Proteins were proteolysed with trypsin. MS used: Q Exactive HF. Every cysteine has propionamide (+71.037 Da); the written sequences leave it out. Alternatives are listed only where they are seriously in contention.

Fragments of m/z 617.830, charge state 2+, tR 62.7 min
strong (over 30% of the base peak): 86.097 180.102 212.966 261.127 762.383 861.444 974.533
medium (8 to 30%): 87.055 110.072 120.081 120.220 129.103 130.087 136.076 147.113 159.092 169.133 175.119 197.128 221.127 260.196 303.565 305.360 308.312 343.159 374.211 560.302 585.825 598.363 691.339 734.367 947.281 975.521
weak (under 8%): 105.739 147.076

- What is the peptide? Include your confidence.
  {"LM(ox)LVAMANDLK": 0.99}

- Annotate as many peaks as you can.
  86.097 → immonium L/I
87.055 → immonium N
129.103 → y1-H2O
130.087 → y1-NH3
147.113 → y1
197.128 → b2-CH4SO
260.196 → y2
261.127 → b2
343.159 → int NDL
374.211 → b3
560.302 → y5
691.339 → y6
762.383 → y7
861.444 → y8
974.533 → y9

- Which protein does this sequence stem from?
  Dehydrogenase/reductase 7 (DHRS7, A0AAA9SJP4), residues 272 to 282.

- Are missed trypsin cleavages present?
  Zero missed sites.

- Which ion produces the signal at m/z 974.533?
  The peak at m/z 974.533 belongs to y9, i.e. the last 9 residues (LVAMANDLK), charge 1+.